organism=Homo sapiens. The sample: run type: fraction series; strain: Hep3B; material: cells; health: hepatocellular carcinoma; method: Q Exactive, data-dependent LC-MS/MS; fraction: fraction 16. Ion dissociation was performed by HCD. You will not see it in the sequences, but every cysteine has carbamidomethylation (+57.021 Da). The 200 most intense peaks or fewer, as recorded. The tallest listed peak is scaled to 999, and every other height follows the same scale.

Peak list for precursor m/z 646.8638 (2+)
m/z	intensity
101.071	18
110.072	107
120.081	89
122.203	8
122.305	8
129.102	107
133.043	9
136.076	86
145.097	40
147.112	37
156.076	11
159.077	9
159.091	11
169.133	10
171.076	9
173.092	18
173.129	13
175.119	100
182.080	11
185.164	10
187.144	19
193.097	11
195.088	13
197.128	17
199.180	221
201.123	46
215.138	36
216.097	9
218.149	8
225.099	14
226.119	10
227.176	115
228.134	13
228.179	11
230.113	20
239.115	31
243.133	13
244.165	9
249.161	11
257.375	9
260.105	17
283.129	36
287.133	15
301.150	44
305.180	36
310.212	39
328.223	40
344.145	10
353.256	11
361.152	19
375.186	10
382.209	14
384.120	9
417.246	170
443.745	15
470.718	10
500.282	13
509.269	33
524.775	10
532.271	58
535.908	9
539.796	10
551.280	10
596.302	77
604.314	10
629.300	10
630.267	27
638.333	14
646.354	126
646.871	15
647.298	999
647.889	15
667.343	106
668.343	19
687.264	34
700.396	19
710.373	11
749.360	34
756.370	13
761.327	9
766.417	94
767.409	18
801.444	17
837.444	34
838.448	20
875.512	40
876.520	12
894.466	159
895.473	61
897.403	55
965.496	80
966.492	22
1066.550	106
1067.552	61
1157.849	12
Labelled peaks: 147.112 [y1]; 218.149 [y2]; 305.180 [y3]; 509.269 [y5]; 596.302 [y6]; 667.343 [y7]; 766.417 [y8]; 837.444 [y9]; 894.466 [y10]; 965.496 [y11]; 1066.550 [y12]; 227.176 [b2]; 328.223 [b3]; 129.102 [y1-H2O]; 201.123 [y2-NH3]; 524.775 [y12-H2O 2+]; 310.212 [b3-H2O]; 199.180 [a2]; 145.097 [internal TA-CO]; 159.077 [internal AS]; 173.092 [internal TA]; 187.144 [internal LT-CO]; 197.128 [internal LT-H2O]; 215.138 [internal LT]; 216.097 [internal ASG]; 228.134 [internal GAV]; 230.113 [internal TAG]; 301.150 [internal TAGA]; 120.081 [F immonium]; 228.179 [b2 M+1]; 668.343 [y7 M+1]; 838.448 [y9 M+1]; 895.473 [y10 M+1]; 966.492 [y11 M+1]; 1067.552 [y12 M+1]
Match: LLTAGAVASGFSAK
Confidence: 99%
Alternative assignments: n/a
Molecular formula: C58H97N15O18
Calculated mass: 1291.7136 Da
Backbone bonds with an ion: 11 of 13
Protein match: Atrial natriuretic peptide receptor 2 (NPR2, P20594)
Position in protein: 119-132
Observed mass: 1291.713 Da
Order not fixed by the main ion series: G10-F11